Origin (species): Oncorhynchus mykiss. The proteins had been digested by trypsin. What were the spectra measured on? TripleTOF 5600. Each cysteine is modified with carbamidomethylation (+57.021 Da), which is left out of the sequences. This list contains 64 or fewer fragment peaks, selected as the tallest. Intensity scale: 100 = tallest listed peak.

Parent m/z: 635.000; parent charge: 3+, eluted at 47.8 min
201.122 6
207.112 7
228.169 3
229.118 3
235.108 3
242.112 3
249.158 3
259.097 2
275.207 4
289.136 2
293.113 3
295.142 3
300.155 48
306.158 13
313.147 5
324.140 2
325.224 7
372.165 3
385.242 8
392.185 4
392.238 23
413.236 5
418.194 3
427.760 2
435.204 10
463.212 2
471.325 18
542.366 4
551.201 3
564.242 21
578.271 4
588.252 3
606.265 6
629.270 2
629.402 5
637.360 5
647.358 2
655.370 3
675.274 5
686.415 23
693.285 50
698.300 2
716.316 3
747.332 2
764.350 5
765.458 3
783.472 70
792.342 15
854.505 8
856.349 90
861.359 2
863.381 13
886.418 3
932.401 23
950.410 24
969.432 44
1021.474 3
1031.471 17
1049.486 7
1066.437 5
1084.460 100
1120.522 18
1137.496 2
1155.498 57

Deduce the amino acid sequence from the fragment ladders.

The precursor's neutral mass is 1901.978 Da, given m/z 635.000 and charge 3+.

Beginning at water plus a proton (19.018), read the y ions from the C-terminus:
y2 275.207: +256.189 = perhaps K + K
y4 471.325: +196.118 = a gap (could be P + V, in either order)
y5 542.366: +71.041 = A
y6 629.402: +87.036 = S
y7 686.415: +57.013 = G
y8 783.472: +97.057 = P
y9 854.505: +71.033 = A
Remaining mass between the last y ion and MH+: 1048.48 = a gap, not read here

Beginning at a proton (1.007), read the b ions from the N-terminus:
b2 235.108: +234.101 = a gap (could be A + Y, or F + S, or H + P, in either order)
b? 606.265: +371.157 = a gap, not read here
b? 792.342: +186.077 = W
b? 863.381: +71.039 = A
b? 950.410: +87.029 = S
b? 1049.486: +99.076 = V
b? 1120.522: +71.036 = A

That gives (234.101 Da)(371.157 Da)WASVAPGSA(196.118 Da)(256.189 Da); these steps do not settle the rest.

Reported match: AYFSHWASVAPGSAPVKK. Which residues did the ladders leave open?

234.101 Da is AY, whose residues add up to 234.100.
371.157 Da is FSH, whose residues add up to 371.159.
196.118 Da is PV, whose residues add up to 196.121.
256.189 Da is KK, whose residues add up to 256.190.
The peptide's calculated mass is 1901.979 Da.

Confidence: confident
Fragment annotation:
a2: 207.112
b2: 235.108
int. PGS: 242.112
y2: 275.207
int. PVK: 325.224
int. FSH: 372.165
y8^2: 392.238
y9^2: 427.760
y4: 471.325
y5: 542.366
a5: 578.271
b5-H2O: 588.252
b5: 606.265
y6: 629.402
y7: 686.415
a6: 764.350
y8-H2O: 765.458
y8: 783.472
b6: 792.342
y9: 854.505
b7: 863.381
b8-H2O: 932.401
b8: 950.410
b9-H2O: 1031.471
b9: 1049.486
b10: 1120.522